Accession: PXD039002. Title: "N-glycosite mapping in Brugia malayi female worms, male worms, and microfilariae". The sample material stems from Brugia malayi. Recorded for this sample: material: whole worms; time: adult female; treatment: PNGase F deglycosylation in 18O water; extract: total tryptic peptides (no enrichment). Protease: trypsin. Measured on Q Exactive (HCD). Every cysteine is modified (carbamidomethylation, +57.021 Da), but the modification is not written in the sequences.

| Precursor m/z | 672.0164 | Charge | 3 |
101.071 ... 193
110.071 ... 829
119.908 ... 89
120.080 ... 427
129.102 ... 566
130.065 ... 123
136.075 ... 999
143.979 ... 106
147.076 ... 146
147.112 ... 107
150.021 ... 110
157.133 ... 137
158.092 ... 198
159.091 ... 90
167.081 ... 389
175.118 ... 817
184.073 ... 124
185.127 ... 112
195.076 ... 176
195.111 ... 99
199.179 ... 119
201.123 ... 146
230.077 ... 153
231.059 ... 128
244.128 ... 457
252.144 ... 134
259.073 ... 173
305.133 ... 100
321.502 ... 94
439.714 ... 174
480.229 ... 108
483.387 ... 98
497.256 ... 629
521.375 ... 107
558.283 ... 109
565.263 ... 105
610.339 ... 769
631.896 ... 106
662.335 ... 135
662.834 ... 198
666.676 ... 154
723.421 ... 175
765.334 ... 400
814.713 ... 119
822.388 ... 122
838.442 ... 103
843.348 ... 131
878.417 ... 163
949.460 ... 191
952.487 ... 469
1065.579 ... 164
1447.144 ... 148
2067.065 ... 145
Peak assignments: 101.071 is immonium Q; 110.071 is immonium H; 136.075 is immonium Y; 157.133 is internal LA-CO; 158.092 is y(1)-NH3; 175.118 is y(1); 185.127 is internal LA; 230.077 is internal ND; 439.714 is b(7)++; 480.229 is y(4)-NH3; 497.256 is y(4); 610.339 is y(5); 723.421 is y(6); 765.334 is b(6); 838.442 is y(7); 878.417 is b(7); 949.460 is b(8); 952.487 is y(8); 1065.579 is y(9)
Best hit: KTDEYQLALNDLINAHR
How sure: firm
Modified residues: none | Elemental formula: C87H140N26O29 | Share of listed intensity explained: 55% | Backbone bonds with an ion: 9 of 16 | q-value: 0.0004 | Neutral mass: 2013.027 Da | Order not shown by the fragments: K1-Q6, N14-H16